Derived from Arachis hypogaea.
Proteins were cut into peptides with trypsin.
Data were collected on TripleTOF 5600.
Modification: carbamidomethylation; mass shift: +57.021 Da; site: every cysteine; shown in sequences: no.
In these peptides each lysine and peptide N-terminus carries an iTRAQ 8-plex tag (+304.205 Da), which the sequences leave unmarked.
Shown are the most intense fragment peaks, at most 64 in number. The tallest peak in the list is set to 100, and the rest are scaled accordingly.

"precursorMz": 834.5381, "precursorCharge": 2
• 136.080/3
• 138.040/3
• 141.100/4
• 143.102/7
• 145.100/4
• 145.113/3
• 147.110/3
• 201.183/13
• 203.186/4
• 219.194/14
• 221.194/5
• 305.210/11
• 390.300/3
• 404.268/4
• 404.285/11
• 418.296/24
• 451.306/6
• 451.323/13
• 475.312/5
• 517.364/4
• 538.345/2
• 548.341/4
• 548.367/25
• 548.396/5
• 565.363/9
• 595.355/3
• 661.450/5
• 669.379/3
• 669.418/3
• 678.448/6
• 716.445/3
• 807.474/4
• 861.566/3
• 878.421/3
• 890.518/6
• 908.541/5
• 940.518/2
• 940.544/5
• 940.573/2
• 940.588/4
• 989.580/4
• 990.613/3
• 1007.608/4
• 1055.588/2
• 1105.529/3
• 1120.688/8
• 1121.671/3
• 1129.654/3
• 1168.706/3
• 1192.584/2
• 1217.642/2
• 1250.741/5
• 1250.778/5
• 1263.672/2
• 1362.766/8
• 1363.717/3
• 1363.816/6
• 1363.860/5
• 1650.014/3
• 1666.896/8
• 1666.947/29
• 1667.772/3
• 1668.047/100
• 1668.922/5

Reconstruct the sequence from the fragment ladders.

Precursor neutral mass is 1667.062 Da (m/z 834.5381, charge state 2+).

Beginning at water plus a proton (19.018), read the y ions from the C-terminus:
y1 451.323: +432.305 = K(+304.21)
y2 548.367: +97.044 = P
y3 661.450: +113.083 = L/I
y5 861.566: +200.116 = a gap, perhaps L/I + S, or T + V
y6 990.613: +129.047 = E
y8 1250.778: +260.165 = a gap, perhaps F + L/I
The whole peptide (MH+) lies 417.29 above the last y ion, matching L/I with the terminal +304.21

The b-ion series, read from the N-terminus, with a start of 1.007 (one proton):
b1 418.296: +417.289 = L/I with the terminal +304.21
b2 565.363: +147.067 = F
b3 678.448: +113.085 = L/I
b5 908.541: +230.093 = a gap, perhaps E + T, or M + V
b6 1007.608: +99.067 = V
b7 1120.688: +113.080 = L/I
From the end of the b ladder to the whole peptide (MH+, less water): 529.37 = a gap, perhaps K(+304.21) + P

From b 908.541, y 861.566 and the neutral mass: 101.03 = T

Peptide match IFIETVLPK; calc. mass 1667.048 Da. The mass differences alone cannot distinguish L from I.

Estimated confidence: 99%
Peak assignments: y1 (451.323); y2 (548.367); y3 (661.450); y5 (861.566); y6 (990.613); y8 (1250.778); b1 (418.296); b2 (565.363); b3 (678.448); b5 (908.541); b6 (1007.608); b7 (1120.688); b5-H2O (890.518); b6-H2O (989.580); a1 (390.300); p (1668.047); cleaved tag (305.210)